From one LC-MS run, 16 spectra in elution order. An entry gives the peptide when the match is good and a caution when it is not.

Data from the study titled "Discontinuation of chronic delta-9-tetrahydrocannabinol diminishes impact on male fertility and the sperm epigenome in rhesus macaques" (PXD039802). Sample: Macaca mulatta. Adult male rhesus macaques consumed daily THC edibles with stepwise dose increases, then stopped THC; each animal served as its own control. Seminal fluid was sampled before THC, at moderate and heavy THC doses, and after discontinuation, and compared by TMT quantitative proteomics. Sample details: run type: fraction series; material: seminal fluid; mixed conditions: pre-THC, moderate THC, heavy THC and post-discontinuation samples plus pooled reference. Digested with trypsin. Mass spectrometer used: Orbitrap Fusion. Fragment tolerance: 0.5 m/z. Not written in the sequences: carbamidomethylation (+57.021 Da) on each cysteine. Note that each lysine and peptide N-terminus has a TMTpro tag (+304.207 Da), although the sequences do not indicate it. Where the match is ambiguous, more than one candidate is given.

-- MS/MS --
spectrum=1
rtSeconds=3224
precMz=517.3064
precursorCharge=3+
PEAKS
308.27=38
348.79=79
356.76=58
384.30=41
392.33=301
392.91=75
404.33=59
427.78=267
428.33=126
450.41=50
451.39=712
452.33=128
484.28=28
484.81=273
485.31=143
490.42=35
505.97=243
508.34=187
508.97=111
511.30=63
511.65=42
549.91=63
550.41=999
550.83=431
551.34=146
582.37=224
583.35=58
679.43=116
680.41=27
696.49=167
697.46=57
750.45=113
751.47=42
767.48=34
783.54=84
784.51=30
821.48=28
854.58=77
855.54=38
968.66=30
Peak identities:
  451.39 y1
  582.37 y2
  696.49 y3
  348.79 y3(2+)
  767.48 y4
  384.30 y4(2+)
  404.33 b1
  356.76 b4(2+)
  783.54 b5
  392.33 b5(2+)
  854.58 b6
  427.78 b6(2+)
  968.66 b7
  484.81 b7(2+)
  550.41 b8(2+)
  679.43 y3-NH3
  750.45 y4-NH3
  821.48 y5-NH3
  490.42 a2
  452.33 y1 isotope
  583.35 y2 isotope
  680.41 y3-NH3 isotope
  697.46 y3 isotope
  751.47 y4-NH3 isotope
  784.51 b5 isotope
  855.54 b6 isotope
Assignment: VNPPAANMK (almost certain)
Bonds covered: 6 of 8; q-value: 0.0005

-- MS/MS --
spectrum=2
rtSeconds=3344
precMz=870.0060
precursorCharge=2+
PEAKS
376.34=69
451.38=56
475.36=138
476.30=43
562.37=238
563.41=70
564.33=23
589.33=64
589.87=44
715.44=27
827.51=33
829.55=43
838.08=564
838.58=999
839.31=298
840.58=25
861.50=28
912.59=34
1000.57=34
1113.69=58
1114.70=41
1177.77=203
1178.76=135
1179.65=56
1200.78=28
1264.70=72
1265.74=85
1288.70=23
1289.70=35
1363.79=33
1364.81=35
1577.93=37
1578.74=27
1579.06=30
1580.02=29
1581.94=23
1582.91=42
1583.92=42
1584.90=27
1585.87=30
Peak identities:
  451.38 y1
  912.59 y5
  1177.77 y8
  589.33 y8(2+)
  1264.70 y9
  1363.79 y10
  376.34 b1
  475.36 b2
  562.37 b3
  827.51 b6
  1288.70 b10
  1000.57 a8
  476.30 b2 isotope
  563.41 b3 isotope
  1178.76 y8 isotope
  1364.81 y10 isotope
Assignment: AVSPPASNM(ox)LK (almost certain)
Bonds covered: 5 of 10; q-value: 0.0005

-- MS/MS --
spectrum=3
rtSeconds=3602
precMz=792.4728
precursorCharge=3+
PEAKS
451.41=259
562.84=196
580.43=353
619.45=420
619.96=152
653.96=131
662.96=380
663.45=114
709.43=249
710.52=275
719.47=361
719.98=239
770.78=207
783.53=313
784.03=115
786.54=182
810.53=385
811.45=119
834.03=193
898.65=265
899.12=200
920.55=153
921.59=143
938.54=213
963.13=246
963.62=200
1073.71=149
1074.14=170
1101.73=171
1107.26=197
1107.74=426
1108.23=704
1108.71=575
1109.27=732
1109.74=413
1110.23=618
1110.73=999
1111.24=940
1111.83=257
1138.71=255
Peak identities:
  451.41 y1
  580.43 y2
  709.43 y3
  810.53 y4
  938.54 y5
  1138.71 y7
  562.84 b6(2+)
  619.45 b7(2+)
  662.96 b8(2+)
  719.47 b9(2+)
  783.53 b10(2+)
  834.03 b11(2+)
  898.65 b12(2+)
  963.13 b13(2+)
  920.55 y5-H2O
  1107.74 b6-NH3
  653.96 b8-H2O(2+)
  710.52 b9-H2O(2+)
  786.54 precursor-H2O(3+)
  811.45 y4 isotope
Assignment: GVSKGSISIQTEEK (almost certain)
Bonds covered: 8 of 13; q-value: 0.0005; From protein: Semenogelin-2 (SEMG2, Q95196)

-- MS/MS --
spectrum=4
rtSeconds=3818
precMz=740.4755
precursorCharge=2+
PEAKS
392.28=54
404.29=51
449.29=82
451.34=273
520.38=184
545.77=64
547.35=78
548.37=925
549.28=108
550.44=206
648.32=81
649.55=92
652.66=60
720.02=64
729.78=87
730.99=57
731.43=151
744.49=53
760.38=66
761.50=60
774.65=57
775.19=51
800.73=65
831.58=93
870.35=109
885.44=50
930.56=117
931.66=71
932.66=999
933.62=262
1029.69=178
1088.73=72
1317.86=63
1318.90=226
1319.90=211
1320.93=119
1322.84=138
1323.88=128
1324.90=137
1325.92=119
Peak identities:
  451.34 y1
  550.44 y2
  649.55 y3
  932.66 y6
  1088.73 y8
  392.28 b1
  449.29 b2
  548.37 b3
  744.49 b5
  831.58 b6
  930.56 b7
  1029.69 b8
  520.38 a3
  731.43 precursor-H2O(2+)
  549.28 b3 isotope
  931.66 b7 isotope
  933.62 y6 isotope
Assignment: SGVPVSVVK (almost certain)
Bonds covered: 7 of 8; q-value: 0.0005; From protein: BPI fold-containing family B member 1 (BPIFB1, A0A5F8A3R2); Residues: 491-499

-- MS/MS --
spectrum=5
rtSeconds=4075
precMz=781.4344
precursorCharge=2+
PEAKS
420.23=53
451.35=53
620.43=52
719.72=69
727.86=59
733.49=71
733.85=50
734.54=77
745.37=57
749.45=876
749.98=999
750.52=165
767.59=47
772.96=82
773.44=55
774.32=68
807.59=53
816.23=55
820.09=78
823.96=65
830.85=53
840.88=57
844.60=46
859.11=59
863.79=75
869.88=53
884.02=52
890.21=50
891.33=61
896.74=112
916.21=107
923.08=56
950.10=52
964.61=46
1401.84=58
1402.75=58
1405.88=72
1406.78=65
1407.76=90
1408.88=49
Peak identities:
  451.35 y1
  420.23 b1
  620.43 b3
  733.49 b4
  964.61 b6
Assignment: DTVICAM(ox)K (highly likely)
Bonds covered: 5 of 7; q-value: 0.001

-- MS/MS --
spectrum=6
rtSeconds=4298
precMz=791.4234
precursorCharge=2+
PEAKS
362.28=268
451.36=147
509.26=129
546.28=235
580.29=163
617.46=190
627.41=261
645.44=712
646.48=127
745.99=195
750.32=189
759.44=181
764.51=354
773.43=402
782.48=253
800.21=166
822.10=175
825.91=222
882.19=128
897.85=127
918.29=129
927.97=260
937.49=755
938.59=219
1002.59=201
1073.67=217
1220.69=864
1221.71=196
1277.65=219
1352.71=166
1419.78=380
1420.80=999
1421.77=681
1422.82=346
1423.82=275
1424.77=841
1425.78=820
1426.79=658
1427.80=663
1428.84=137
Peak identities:
  509.26 y4
  580.29 y5
  937.49 y8
  1220.69 y11
  362.28 b1
  546.28 b3
  645.44 b4
  1002.59 b7
  1073.67 b8
  773.43 y7-NH3
  627.41 b4-H2O
  617.46 a4
  764.51 a5
  782.48 precursor-H2O(2+)
  646.48 b4 isotope
  938.59 y8 isotope
  1221.71 y11 isotope
Assignment: GPSVFPLASCSR (highly likely)
Bonds covered: 5 of 11; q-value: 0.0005

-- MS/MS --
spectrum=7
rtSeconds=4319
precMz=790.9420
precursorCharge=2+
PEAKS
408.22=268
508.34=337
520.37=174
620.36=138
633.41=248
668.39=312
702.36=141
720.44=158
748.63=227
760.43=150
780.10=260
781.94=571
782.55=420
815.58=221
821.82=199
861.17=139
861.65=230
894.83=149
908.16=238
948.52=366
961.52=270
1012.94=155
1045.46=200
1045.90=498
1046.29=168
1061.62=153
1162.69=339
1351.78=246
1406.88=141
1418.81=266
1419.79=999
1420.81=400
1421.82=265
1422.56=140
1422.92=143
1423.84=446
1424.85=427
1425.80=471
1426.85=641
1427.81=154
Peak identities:
  620.36 y5
  748.63 y6
  861.65 y7
  948.52 y8
  1061.62 y9
  1162.69 y10
  520.37 b2
  633.41 b3
  720.44 b4
  961.52 b6
  1406.88 b10
  702.36 b4-H2O
  815.58 b5-H2O
  781.94 precursor-H2O(2+)
Assignment: NTLSLQMNSLR (almost certain)
Bonds covered: 7 of 10; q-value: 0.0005

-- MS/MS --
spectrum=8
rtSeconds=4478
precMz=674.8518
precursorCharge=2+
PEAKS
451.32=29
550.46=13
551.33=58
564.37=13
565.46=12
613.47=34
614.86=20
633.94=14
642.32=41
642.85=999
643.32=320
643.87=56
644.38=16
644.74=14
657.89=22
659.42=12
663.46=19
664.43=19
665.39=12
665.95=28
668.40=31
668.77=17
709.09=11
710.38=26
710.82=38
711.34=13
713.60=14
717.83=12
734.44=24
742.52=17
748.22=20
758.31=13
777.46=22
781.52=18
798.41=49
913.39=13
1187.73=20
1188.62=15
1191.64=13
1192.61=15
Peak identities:
  798.41 y6
  551.33 b2
  777.46 b4
  668.40 y5-NH3
  665.95 precursor-H2O(2+)
Assignment: MDILSYM(ox)R (highly likely)
Bonds covered: 2 of 7; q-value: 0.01; From protein: Glutathione peroxidase (GPX3, A0A1D5QUU6); Residues: 208-215

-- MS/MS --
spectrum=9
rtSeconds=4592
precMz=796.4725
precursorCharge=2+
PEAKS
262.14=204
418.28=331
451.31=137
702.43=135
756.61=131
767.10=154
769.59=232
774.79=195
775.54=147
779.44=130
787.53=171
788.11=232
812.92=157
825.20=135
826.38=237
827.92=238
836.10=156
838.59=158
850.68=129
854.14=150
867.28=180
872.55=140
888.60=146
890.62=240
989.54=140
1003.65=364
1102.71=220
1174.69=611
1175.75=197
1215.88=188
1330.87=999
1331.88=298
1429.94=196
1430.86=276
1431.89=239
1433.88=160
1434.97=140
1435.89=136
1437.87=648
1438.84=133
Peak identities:
  262.14 y2
  702.43 y6
  888.60 y8
  989.54 y9
  1174.69 y11
  418.28 b1
  890.62 b6
  1003.65 b7
  1102.71 b8
  1215.88 b9
  1330.87 b10
  872.55 b6-H2O
  787.53 precursor-H2O(2+)
  1175.75 y11 isotope
  1331.88 b10 isotope
Assignment: IGQTSVLVIDSR (almost certain)
Bonds covered: 8 of 11; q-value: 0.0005; From protein: Polymeric immunoglobulin receptor (PIGR, F6WY82); Residues: 169-180

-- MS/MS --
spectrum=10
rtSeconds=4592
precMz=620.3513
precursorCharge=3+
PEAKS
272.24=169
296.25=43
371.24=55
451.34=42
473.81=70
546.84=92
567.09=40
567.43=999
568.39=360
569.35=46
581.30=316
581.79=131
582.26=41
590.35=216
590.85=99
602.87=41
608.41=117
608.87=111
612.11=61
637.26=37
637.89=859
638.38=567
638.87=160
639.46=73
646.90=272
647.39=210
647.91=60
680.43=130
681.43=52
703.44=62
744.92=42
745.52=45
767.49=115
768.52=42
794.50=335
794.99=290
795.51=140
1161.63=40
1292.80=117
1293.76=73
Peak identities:
  272.24 y2
  371.24 y3
  567.43 y5
  680.43 y6
  767.49 y7
  703.44 b4
  546.84 b8(2+)
  590.35 b9(2+)
  1292.80 b10
  646.90 b10(2+)
  744.92 b12(2+)
  794.50 b13(2+)
  473.81 b7-H2O(2+)
  1161.63 b9-H2O
  581.30 b9-H2O(2+)
  637.89 b10-H2O(2+)
  568.39 y5 isotope
  681.43 y6 isotope
  768.52 y7 isotope
  1293.76 b10 isotope
Assignment: GPPFSSSQSIPVVPR (highly likely)
Bonds covered: 6 of 14; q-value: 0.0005; From protein: Adhesion G-protein coupled receptor G2 (EGK_20311, A0A8J8Y8Z3); Residues: 252-266

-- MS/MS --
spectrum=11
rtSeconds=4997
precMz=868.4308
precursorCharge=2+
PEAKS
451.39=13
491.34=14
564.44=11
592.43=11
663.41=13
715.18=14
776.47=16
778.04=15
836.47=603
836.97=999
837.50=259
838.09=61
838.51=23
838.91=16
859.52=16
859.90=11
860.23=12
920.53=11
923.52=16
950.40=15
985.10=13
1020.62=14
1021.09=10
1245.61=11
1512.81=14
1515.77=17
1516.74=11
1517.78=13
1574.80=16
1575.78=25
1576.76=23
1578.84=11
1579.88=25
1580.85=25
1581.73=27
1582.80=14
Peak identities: nothing assigned
Assignment: GETALFM(ox)CSPFR (highly likely)
Bonds covered: 0 of 11; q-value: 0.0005

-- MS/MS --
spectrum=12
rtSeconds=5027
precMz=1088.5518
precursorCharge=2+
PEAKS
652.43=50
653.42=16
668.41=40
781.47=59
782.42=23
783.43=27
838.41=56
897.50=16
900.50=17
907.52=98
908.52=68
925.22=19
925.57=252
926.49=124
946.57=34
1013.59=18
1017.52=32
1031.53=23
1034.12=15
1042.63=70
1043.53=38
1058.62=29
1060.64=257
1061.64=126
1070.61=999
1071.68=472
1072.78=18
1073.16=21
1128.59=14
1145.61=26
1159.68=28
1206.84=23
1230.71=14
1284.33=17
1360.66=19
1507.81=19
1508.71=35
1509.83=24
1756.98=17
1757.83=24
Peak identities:
  668.41 y3
  783.43 y4
  946.57 y5
  1017.52 y6
  1145.61 y7
  1031.53 b6
  1159.68 b7
  1230.71 b8
  1508.71 b10
  1128.59 y7-NH3
  652.43 b3-H2O
  900.50 b5-H2O
  1013.59 b6-H2O
  653.42 b3-H2O isotope
  1509.83 b10 isotope
Assignment: DYSFTIQAYDCGK (highly likely)
Bonds covered: 5 of 12; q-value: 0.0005

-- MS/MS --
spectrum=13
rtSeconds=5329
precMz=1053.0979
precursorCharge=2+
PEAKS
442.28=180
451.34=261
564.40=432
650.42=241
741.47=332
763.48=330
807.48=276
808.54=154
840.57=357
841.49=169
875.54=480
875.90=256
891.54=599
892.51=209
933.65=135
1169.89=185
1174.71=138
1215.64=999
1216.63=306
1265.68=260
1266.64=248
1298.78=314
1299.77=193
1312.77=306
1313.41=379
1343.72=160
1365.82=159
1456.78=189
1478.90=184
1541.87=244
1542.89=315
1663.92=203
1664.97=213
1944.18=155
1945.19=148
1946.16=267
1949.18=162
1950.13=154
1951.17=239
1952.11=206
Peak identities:
  451.34 y1
  564.40 y2
  807.48 y5
  1265.68 y9
  1663.92 y12
  442.28 b1
  741.47 b3
  840.57 b4
  1298.78 b8
  1541.87 b11
  808.54 y5 isotope
  841.49 b4 isotope
  1266.64 y9 isotope
  1299.77 b8 isotope
  1664.97 y12 isotope
Assignment: HWLVTDIEGADLK (almost certain)
Bonds covered: 6 of 12; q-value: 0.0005; From protein: Phosphatidylethanolamine binding protein 4 (PEBP4, F6S0N0); Residues: 112-124

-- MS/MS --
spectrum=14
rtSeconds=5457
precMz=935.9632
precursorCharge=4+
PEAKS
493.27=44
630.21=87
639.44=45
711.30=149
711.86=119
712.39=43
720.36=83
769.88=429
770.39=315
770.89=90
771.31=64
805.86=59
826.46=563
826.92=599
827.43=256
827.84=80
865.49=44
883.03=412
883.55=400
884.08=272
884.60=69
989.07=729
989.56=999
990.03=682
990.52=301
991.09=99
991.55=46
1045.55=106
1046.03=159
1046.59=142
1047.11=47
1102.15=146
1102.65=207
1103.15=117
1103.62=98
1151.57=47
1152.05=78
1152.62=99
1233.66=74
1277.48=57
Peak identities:
  865.49 y9
  805.86 y16(2+)
  989.07 y20(2+)
  1045.55 y21(2+)
  1102.15 y22(2+)
  1152.05 y23(2+)
  720.36 b9(2+)
  769.88 b10(2+)
  826.46 b11(2+)
  883.03 b12(2+)
  711.30 y8-NH3 or b9-H2O(2+)
Assignment: GQHCDTWSYVLIPAAQPGQFTVDHGVGPGADR (about even)

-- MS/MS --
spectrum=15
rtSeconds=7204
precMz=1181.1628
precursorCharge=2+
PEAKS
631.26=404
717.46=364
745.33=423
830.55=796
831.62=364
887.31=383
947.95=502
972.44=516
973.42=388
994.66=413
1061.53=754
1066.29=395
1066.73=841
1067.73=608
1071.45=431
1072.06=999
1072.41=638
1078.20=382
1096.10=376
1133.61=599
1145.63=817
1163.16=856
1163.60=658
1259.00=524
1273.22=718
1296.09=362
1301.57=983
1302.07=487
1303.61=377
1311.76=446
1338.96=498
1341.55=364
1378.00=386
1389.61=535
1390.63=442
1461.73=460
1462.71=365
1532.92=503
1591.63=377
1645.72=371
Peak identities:
  745.33 y6
  1389.61 y12
  717.46 b4
  830.55 b5
  972.44 b7 or y18(2+)
  831.62 b5 isotope
  1390.63 y12 isotope
Assignment: IVSLLAASEAEVEQLLSER (highly likely)
Bonds covered: 4 of 18; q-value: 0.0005; From protein: Legumain (LGMN, G7MZ11); Residues: 352-370

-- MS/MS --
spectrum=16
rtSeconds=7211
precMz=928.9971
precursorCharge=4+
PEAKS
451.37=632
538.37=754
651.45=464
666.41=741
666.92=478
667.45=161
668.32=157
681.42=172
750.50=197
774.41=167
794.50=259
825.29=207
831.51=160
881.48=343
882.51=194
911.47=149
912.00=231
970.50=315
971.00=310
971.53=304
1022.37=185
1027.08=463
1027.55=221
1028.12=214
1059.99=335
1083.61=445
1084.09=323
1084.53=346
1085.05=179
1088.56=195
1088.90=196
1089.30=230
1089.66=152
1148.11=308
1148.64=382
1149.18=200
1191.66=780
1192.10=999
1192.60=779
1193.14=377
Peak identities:
  451.37 y1
  538.37 y2
  651.45 y3
  750.50 y4
  666.41 y10(2+)
  774.41 y12(2+)
  794.50 b4
  970.50 b15(2+)
  1027.08 b16(2+)
  1083.61 b17(2+)
  1148.11 b18(2+)
  1191.66 b19(2+)
  912.00 b14-H2O(2+)
Assignment: EISCDSGLGCQDTLVLIESGPQVSLVLSK (highly likely)
Bonds covered: 10 of 28; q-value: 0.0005; From protein: CD177 molecule (CD177, F7H098); Residues: 259-287